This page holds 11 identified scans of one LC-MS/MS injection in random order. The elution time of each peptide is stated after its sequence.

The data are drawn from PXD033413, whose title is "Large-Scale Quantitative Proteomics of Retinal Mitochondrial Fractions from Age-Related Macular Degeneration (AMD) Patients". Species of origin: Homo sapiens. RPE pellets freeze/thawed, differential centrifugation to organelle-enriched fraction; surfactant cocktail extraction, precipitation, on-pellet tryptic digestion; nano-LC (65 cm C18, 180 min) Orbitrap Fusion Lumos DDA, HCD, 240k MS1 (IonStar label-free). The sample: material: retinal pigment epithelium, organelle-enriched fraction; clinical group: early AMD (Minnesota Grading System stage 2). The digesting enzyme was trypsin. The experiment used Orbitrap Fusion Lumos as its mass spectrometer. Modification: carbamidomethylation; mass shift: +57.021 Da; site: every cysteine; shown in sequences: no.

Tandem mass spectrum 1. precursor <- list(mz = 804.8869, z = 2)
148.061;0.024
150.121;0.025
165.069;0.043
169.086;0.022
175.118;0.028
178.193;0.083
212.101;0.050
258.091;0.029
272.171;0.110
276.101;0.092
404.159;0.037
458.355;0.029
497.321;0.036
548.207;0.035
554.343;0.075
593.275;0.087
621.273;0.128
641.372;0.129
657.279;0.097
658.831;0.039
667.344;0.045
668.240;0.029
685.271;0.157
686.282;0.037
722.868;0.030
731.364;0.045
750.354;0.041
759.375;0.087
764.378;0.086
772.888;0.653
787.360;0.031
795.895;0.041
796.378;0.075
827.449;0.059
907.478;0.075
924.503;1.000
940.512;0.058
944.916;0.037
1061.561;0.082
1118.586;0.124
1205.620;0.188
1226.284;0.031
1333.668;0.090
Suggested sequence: M[+15.9949]QQSGHPWSGPKPR (confidence 99%)
Matched peaks:
y1 175.118
b2-64 212.101
b2-18 258.091
y2 272.171
b2 276.101
b3 404.159
y4 497.321
b5 548.207
y5 554.343
b6-64 621.273
y6 641.372
a6 657.279
y12-17(2+) 658.831
y12(2+) 667.344
b6-17 668.240
b6 685.271
y13-17(2+) 722.868
y13(2+) 731.364
p-64(2+) 772.888
p-18(2+) 795.895
p-17(2+) 796.378
y7 827.449
y8-17 907.478
y8 924.503
y9 1061.561
y10 1118.586
y11 1205.620
y12 1333.668
Eluted at 23.6 min

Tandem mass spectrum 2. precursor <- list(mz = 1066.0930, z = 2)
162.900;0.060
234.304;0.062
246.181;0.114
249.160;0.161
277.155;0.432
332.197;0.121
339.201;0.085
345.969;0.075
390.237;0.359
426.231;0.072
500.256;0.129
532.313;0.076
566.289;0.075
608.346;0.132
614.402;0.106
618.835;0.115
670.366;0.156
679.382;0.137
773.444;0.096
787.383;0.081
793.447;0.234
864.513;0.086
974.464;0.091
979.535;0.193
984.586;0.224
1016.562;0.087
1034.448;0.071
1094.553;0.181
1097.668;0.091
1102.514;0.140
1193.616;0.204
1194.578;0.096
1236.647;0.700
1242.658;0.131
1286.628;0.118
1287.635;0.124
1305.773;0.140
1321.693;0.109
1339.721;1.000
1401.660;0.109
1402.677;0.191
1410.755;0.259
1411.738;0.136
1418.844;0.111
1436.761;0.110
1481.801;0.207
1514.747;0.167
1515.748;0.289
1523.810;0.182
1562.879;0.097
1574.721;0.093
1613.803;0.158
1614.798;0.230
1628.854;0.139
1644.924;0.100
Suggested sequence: LYILFAAPPEKDILWDVK (confidence 99%)
Matched peaks:
y2 246.181
a2 249.160
b2 277.155
int. LFA 332.197
b3 390.237
y11(2+) 670.366
y6 773.444
y8 1016.562
y10 1242.658
y11-18 1321.693
y11 1339.721
y12 1410.755
y13 1481.801
y14 1628.854
Eluted at 139.1 min

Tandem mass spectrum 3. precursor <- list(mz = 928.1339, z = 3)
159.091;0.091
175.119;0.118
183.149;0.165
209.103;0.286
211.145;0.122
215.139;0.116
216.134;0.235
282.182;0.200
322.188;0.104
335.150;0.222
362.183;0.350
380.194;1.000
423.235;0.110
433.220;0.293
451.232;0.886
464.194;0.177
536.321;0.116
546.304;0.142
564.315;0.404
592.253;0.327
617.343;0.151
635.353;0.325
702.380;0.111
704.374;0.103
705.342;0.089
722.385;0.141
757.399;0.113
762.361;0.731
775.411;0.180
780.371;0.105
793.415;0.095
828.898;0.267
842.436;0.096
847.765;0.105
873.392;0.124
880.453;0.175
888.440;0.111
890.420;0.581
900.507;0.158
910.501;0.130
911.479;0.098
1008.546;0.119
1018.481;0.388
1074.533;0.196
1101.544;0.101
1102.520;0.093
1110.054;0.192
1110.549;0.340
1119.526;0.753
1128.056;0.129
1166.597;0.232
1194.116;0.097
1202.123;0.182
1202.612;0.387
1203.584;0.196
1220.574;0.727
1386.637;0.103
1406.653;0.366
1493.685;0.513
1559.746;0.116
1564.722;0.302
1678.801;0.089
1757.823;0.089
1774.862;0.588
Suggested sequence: EIHALASASKPLASWTTQQGIQECR (confidence 99%)
Matched peaks:
W immonium 159.091
y1 175.119
int. PL-28 183.149
int. HA 209.103
int. PL 211.145
a2 215.139
int. SK 216.134
int. PLA 282.182
int. IHA 322.188
y2 335.150
b3-18 362.183
b3 380.194
a4 423.235
b4-18 433.220
b4 451.232
y3 464.194
a5 536.321
b5-18 546.304
b5 564.315
y4 592.253
b6-18 617.343
b6 635.353
b7-18 704.374
y5 705.342
b7 722.385
y6 762.361
b8-18 775.411
y7-17 873.392
b9 880.453
y7 890.420
b10 1008.546
y8 1018.481
y19(2+) 1074.533
y20-17(2+) 1101.544
y20(2+) 1110.054
y20(2+)+i 1110.549
y9 1119.526
y21(2+) 1166.597
y22(2+) 1202.123
y10 1220.574
y11 1406.653
y12 1493.685
y13 1564.722
y15-17 1757.823
y15 1774.862
Eluted at 67.1 min

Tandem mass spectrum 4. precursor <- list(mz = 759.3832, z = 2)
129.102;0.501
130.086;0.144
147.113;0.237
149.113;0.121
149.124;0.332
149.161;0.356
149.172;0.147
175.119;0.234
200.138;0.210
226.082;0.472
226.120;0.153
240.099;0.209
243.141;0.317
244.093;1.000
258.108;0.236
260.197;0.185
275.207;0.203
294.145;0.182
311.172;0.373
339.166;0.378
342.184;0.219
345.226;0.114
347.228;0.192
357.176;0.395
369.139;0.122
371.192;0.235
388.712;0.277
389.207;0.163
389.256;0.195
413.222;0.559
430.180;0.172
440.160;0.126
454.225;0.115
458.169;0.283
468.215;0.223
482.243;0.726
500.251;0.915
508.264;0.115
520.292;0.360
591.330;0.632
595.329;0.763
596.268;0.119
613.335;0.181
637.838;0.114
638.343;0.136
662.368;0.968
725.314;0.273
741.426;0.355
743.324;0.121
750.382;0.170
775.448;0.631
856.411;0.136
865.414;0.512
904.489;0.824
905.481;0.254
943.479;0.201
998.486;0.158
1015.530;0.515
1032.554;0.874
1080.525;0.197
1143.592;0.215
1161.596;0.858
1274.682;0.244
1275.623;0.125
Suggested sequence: ENLEQEIAAMNKK (confidence 99%)
Matched peaks:
y1-18 129.102
y1-17 130.086
y1 147.113
b2-18 226.082
int. EQ-18 240.099
b2 244.093
int. EQ 258.108
y2 275.207
b3-18 339.166
b3 357.176
int. LEQ 371.192
y3 389.256
b4-18 468.215
y9-17(2+) 508.264
y4 520.292
y5 591.330
b5-18 596.268
y11(2+) 637.838
y11(2+)+i 638.343
y6 662.368
b6-18 725.314
b6 743.324
p-18(2+) 750.382
y7 775.448
b7 856.411
y8 904.489
b9 998.486
y9-17 1015.530
y9 1032.554
y10-18 1143.592
y10 1161.596
y11 1274.682
Eluted at 58.2 min

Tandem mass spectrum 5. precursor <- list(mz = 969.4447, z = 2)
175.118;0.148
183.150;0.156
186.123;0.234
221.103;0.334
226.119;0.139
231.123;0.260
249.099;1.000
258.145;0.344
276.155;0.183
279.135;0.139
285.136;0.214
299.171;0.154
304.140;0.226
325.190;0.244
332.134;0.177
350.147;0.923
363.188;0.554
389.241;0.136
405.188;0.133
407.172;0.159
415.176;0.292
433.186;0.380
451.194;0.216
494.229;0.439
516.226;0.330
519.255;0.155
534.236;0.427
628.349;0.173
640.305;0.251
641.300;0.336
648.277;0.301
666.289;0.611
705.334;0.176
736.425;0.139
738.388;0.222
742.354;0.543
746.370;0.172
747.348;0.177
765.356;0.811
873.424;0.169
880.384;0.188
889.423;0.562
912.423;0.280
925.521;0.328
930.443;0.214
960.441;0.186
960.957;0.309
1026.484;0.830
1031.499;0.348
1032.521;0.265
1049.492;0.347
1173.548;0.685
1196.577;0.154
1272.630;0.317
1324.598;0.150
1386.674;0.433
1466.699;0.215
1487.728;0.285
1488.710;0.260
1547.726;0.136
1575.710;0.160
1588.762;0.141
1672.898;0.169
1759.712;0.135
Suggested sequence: [-17.0265]-QHTTTNVFHFTFMSEK (confidence 99%)
Matched peaks:
a2 221.103
b2 249.099
y2-18 258.145
y2 276.155
int. FH 285.136
b3-18 332.134
b3 350.147
y3 363.188
b4-18 433.186
b4 451.194
y4 494.229
b5-18 534.236
b11-18(2+) 640.305
y5 641.300
b6-18 648.277
b6 666.289
y6 742.354
b7-18 747.348
b7 765.356
y7 889.423
b8 912.423
p-18(2+) 960.441
p-17(2+) 960.957
y8 1026.484
b9 1049.492
y9 1173.548
b10 1196.577
y10 1272.630
y11 1386.674
y12 1487.728
a13 1547.726
b13 1575.710
y13 1588.762
Eluted at 91.3 min

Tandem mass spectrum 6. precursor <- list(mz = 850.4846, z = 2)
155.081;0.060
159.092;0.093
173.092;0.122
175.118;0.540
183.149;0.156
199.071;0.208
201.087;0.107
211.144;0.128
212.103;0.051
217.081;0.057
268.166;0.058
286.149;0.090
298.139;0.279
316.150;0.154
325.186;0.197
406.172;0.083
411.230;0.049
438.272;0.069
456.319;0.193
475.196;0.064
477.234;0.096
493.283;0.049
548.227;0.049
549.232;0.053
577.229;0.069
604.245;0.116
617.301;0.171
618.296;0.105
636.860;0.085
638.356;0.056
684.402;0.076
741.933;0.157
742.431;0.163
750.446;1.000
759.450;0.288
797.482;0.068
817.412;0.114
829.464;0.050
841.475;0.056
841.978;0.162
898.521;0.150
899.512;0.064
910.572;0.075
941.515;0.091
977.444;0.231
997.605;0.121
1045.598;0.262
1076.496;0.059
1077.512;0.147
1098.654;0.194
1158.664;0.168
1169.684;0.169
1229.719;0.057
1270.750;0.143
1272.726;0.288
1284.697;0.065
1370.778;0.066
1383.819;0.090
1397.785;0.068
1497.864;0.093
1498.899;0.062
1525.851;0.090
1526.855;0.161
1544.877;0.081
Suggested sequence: AEPLNLFRPFVLQR (confidence 99%)
Matched peaks:
a2 173.092
y1 175.118
int. PL-28 183.149
b2 201.087
int. PL 211.144
y2-17 286.149
b3 298.139
int. PLN 325.186
int. PLNL 438.272
y10-17(2+) 636.860
b6 638.356
y12-17(2+) 741.933
y6-17 742.431
y12(2+) 750.446
y6 759.450
p-18(2+) 841.475
p-17(2+) 841.978
y7-17 898.521
b8 941.515
y8-17 1045.598
y10-17 1272.726
b11 1284.697
b12 1397.785
a13 1497.864
b13 1525.851
b13+i 1526.855
Likely interfering peptide: ESVLTATSILNNPIVK [z=2] - b2 217.081, b3 316.150, y4 456.319, y6 684.402, y7 797.482, y8 910.572, y9 997.605, y10 1098.654, y11 1169.684, y13 1383.819
Eluted at 119.5 min

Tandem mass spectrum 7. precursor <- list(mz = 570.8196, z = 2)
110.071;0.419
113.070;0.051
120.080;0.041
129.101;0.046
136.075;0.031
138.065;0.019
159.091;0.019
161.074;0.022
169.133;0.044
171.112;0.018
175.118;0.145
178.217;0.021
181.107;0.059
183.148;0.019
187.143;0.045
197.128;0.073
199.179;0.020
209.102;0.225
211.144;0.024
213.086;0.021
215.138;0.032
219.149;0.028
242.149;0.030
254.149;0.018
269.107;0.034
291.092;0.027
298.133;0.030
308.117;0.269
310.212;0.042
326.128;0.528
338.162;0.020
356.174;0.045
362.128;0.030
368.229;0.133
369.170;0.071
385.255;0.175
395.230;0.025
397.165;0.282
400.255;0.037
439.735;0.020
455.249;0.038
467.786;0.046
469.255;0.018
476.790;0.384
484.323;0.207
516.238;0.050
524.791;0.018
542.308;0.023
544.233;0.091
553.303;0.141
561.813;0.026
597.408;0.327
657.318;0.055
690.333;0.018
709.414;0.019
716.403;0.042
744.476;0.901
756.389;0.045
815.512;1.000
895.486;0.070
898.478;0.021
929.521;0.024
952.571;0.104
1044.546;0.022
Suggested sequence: GMHAFIVPIR (confidence 99%)
Matched peaks:
H immonium 110.071
F immonium 120.080
a2 161.074
int. VP-28 169.133
y1 175.118
int. HA-28 181.107
int. PI-28 183.148
int. VP 197.128
int. HA 209.102
int. PI 211.144
int. MH 269.107
a3 298.133
b3-18 308.117
int. IVP 310.212
b3 326.128
int. HAF 356.174
y3-17 368.229
a4 369.170
y3 385.255
b4 397.165
int. HAFI 469.255
y8(2+) 476.790
y4 484.323
a5 516.238
y9(2+) 542.308
b5 544.233
p-18(2+) 561.813
y5 597.408
b6 657.318
y6 744.476
b7 756.389
y7 815.512
y8 952.571
Eluted at 66.8 min

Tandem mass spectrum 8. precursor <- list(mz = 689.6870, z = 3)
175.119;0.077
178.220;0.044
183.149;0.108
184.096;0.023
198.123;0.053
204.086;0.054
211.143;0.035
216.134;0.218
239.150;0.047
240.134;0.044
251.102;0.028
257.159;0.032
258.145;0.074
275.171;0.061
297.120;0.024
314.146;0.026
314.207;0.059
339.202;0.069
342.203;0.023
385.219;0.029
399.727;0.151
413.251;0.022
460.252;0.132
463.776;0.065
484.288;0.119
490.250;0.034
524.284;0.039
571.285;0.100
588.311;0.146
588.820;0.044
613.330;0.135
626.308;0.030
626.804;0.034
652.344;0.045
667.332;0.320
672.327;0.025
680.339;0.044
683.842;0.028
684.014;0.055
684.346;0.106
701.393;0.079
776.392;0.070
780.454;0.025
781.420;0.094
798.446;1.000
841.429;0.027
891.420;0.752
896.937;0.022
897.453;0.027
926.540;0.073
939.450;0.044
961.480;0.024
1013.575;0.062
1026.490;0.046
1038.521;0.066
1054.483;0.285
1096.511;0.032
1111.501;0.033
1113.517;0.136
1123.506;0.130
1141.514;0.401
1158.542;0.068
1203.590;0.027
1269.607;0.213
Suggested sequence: VRIDEYDYSKPIQGQQK (confidence 99%)
Matched peaks:
int. PI-28 183.149
int. SK-18 198.123
int. PI 211.143
int. SK 216.134
b2-17 239.150
int. YS 251.102
y2-18 257.159
y2-17 258.145
y2 275.171
int. QGQ 314.146
int. PIQ 339.202
y3-18 385.219
y7(2+) 399.727
y4 460.252
y8(2+) 463.776
b4 484.288
int. PIQGQ 524.284
y5-17 571.285
y5 588.311
y10(2+) 588.820
b5 613.330
b10-18(2+) 626.308
b10-18(2+)+i 626.804
int. PIQGQQ 652.344
p-17(3+) 684.014
p-17(3+)+i 684.346
y6 701.393
b6 776.392
y7-17 781.420
y7 798.446
b7 891.420
y8 926.540
y9 1013.575
a8 1026.490
b8 1054.483
a9 1113.517
b9-18 1123.506
b9 1141.514
b10 1269.607
Eluted at 37.2 min

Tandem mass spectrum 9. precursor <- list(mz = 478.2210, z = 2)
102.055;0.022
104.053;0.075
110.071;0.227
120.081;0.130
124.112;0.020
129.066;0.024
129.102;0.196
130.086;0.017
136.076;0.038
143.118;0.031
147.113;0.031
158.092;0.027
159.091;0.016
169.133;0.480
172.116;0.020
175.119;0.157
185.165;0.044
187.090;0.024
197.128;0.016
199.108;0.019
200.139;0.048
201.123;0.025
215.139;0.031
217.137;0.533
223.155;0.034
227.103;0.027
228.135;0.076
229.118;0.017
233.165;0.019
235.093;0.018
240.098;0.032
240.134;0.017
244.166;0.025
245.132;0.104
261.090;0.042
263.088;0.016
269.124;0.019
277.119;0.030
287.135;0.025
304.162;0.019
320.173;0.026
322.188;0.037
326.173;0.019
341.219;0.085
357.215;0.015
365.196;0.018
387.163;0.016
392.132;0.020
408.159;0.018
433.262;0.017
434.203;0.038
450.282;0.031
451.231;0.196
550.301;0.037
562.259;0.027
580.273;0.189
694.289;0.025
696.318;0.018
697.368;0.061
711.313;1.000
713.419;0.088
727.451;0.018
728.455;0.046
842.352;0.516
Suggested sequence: IMMEFER (confidence 99%)
Matched peaks:
E immonium 102.055
M immonium 104.053
F immonium 120.081
y1-17 158.092
y1 175.119
a2 217.137
int. MM-28 235.093
b2 245.132
int. ME 261.090
int. MM 263.088
int. EF 277.119
y2-17 287.135
y2 304.162
int. MME 392.132
int. MEF 408.159
y3-17 434.203
y3 451.231
y4-18 562.259
y4 580.273
y5-17 694.289
y5 711.313
y6 842.352
Eluted at 55.2 min

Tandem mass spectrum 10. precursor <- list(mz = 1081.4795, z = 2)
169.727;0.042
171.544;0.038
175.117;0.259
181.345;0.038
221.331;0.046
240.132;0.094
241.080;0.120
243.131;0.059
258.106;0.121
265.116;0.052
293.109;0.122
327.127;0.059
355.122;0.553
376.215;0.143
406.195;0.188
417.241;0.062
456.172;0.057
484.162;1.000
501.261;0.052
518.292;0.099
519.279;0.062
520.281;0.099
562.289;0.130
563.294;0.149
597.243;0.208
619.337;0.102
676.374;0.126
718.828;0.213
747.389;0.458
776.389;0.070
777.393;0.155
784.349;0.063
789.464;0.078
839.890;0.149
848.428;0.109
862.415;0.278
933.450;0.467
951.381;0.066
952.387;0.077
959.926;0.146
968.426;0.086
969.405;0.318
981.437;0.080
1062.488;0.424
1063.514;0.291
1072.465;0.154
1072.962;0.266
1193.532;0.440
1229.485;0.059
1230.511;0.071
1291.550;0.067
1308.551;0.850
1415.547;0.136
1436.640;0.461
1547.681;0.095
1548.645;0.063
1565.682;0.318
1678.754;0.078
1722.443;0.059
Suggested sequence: [-17.0265]-QDQELEKDMEADQTTLER (confidence 99%)
Matched peaks:
y1 175.117
int. EL 243.131
int. QE 258.106
a3 327.127
b3 355.122
y3 417.241
b4 484.162
y4-17 501.261
y4 518.292
b5 597.243
y5 619.337
y12(2+) 718.828
y6 747.389
y14(2+) 839.890
y7 862.415
y8 933.450
b8-18 951.381
b8-17 952.387
y16-17(2+) 959.926
b8 969.405
y9 1062.488
p-18(2+) 1072.465
p-17(2+) 1072.962
y10 1193.532
b10 1229.485
y11 1308.551
b12 1415.547
y12 1436.640
y13-18 1547.681
y13 1565.682
y14 1678.754
Eluted at 75.2 min

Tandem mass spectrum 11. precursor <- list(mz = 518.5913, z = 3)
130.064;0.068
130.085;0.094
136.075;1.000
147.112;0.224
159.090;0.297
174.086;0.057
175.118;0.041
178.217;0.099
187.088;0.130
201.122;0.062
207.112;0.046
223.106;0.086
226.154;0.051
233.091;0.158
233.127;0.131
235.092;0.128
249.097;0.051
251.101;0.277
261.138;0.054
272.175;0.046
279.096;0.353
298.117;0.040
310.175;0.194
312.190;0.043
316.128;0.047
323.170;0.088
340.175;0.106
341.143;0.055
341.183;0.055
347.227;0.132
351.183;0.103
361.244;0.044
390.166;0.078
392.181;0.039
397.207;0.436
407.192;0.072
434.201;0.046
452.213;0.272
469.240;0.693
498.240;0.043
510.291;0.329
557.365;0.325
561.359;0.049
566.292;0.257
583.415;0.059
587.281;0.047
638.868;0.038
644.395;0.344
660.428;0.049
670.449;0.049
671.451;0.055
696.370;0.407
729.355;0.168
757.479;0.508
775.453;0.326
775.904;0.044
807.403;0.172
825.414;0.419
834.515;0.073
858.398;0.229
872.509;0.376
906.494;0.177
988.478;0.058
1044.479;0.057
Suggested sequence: KPDQPYEWLSYK (confidence 99%)
Matched peaks:
y1-17 130.085
Y immonium 136.075
y1 147.112
W immonium 159.090
int. LS 201.122
int. SY-28 223.106
b2 226.154
int. SY-18 233.091
int. SY 251.101
int. EW-18 298.117
y2 310.175
int. EW 316.128
b3-18 323.170
y5-17(2+) 340.175
int. PDQ 341.143
b3 341.183
int. PYE 390.166
y3 397.207
b4-17 452.213
b4 469.240
y4 510.291
b5 566.292
y5 696.370
b6 729.355
y6-18 807.403
y6 825.414
b7 858.398
y7 988.478
b8 1044.479
Eluted at 64.3 min